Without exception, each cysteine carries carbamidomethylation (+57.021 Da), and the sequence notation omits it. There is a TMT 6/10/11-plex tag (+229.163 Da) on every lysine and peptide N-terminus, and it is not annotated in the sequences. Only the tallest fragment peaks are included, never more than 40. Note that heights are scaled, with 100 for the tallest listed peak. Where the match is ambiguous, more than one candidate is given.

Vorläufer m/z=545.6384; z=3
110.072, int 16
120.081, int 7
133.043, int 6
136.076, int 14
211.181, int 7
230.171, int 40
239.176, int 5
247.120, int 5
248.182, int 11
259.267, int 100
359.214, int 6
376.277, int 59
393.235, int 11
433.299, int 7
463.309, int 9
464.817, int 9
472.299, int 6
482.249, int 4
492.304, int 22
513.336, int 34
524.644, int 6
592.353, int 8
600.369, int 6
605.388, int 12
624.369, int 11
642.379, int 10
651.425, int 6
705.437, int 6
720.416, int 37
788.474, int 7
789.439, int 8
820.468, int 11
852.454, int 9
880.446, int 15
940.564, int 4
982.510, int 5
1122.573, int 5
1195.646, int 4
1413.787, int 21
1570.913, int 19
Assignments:
| m/z | ion |
|---|---|
| 376.277 | y1 +K |
| 513.336 | y2 +H |
| 642.379 | y3 +E |
| 393.235 | b1 +Y |
| 492.304 | b2 +V |
| 605.388 | b3 +I |
| 720.416 | b4 +D |
| 880.446 | b5 +C |
| 1122.573 | b7 +LE |
| 624.369 | y3-H2O |
| 852.454 | a5 |
| 110.072 | imm(H) |
| 133.043 | imm(C(cam)) |
| 136.076 | imm(Y) |
| 230.171 | cleaved tag |
Suggested sequence: YVIDCLEHK 99%
Modifications: only the fixed ones; Chemical formula: C68[13C]8H121N15[15N]2O20S; Theoretical neutral mass: 1633.8904 Da; Mass error: +1.8 ppm; Cleavages seen: 8 of 8; Measured neutral mass: 1633.893 Da

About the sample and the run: The sample analysed here came from Bacillus subtilis PY79. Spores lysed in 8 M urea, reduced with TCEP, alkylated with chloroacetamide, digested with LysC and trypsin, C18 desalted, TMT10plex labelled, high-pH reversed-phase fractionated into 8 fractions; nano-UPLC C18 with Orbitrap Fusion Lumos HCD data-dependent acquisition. Recorded for this sample: strain: PY79; material: mature spores; extract: high pH reversed-phase peptide fraction; fraction: 4. Digestion enzyme: trypsin.